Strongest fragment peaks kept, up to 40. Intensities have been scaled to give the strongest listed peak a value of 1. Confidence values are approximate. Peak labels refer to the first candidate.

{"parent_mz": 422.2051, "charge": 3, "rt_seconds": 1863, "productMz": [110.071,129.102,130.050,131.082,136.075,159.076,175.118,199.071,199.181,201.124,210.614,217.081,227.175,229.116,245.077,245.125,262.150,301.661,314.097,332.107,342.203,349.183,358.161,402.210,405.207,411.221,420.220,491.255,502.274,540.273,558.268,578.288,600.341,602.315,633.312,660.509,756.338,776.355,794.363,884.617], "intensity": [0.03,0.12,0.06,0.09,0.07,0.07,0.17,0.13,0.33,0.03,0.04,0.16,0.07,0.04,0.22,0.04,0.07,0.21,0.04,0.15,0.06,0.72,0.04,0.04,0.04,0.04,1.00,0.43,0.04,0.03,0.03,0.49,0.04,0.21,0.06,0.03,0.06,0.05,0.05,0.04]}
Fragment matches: 175.118 -> y1+ | 262.150 -> y2+ | 349.183 -> y3+ | 420.220 -> y4+ | 210.614 -> y4++ | 491.255 -> y5+ | 578.288 -> y6+ | 794.363 -> y8+ | 227.175 -> b2+ | 342.203 -> b3+ | 245.125 -> y2-NH3+ | 402.210 -> y4-H2O+ | 776.355 -> y8-H2O+ | 756.338 -> b7-H2O+ | 199.181 -> a2+ | 131.082 -> internal-SA-CO | 159.076 -> internal-SA | 199.071 -> internal-ES-H2O | 201.124 -> internal-LD-CO | 217.081 -> internal-ES | 229.116 -> internal-LD | 245.077 -> internal-DE | 314.097 -> internal-DES-H2O | 332.107 -> internal-DES | 358.161 -> internal-LDE
Proposed sequence: LLDESESAASSR
Probability correct: 99%
Also possible: -
Modified residues: none
Calculated monoisotopic mass: 1263.5943 Da
Bond coverage: 9 of 11
From protein: Mesoderm induction early response protein 1 (MIER1, Q8N108)
Organism: Homo sapiens

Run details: Species sampled: Homo sapiens. Proteolysis: trypsin. Precursor fragmentation: HCD.